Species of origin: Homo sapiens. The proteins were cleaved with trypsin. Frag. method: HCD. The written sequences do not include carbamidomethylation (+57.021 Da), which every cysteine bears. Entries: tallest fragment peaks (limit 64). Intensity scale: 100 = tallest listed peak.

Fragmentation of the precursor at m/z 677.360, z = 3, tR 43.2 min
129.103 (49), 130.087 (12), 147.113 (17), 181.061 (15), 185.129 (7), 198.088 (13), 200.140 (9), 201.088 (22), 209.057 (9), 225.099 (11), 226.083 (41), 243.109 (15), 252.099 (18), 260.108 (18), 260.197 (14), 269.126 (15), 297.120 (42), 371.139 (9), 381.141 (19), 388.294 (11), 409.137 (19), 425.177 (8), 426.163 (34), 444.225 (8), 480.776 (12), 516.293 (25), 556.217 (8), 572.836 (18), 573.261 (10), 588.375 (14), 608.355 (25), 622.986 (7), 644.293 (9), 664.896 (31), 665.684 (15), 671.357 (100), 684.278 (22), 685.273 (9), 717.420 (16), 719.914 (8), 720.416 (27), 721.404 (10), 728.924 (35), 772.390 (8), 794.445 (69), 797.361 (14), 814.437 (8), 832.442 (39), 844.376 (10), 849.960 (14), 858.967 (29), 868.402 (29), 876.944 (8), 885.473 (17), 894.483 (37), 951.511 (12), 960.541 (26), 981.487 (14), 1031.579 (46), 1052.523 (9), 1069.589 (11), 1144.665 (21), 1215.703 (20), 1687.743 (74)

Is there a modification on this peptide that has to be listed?
No reportable modification.

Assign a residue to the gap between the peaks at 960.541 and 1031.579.
The residue matching the gap of 71.038 is alanine (A), residue mass 71.037.

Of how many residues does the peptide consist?
Number of residues: 18.

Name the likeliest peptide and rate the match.
QNAEMQLAIAKDEAEKIK
Assignment confidence: confident, 99%

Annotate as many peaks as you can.
671.36  p-H2O(3+)
794.45  y14(2+)
129.10  y1-H2O
1031.58  y9
297.12  b3-NH3
226.08  b2-NH3
832.44  y7
894.48  y16(2+)
728.92  y13(2+)
426.16  b4-NH3
664.90  y12(2+)
868.40  b8-H2O
858.97  y15(2+)
720.42  y13-NH3(2+)
960.54  y8
516.29  y9(2+)
608.36  y11(2+)
684.28  b6-H2O
201.09  AE internal
1144.67  y10
1215.70  y11
572.84  y10(2+)
260.11  MQ internal
885.47  y16-H2O(2+)
147.11  y1
717.42  y6
243.11  b2
588.38  y5
849.96  y15-H2O(2+)
981.49  b9-H2O
260.20  y2
797.36  b7-H2O
130.09  y1-NH3
480.78  y8(2+)
951.51  y17(2+)
388.29  y3
225.10  b2-H2O
1052.52  b10-H2O
200.14  AK internal
814.44  y7-H2O
876.94  b16-H2O(2+)
719.91  y13-H2O(2+)
425.18  b4-H2O
556.22  b5-H2O
185.13  LA internal

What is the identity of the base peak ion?
The ion at m/z 671.357 is p-H2O(3+), corresponding to the whole peptide after loss of water.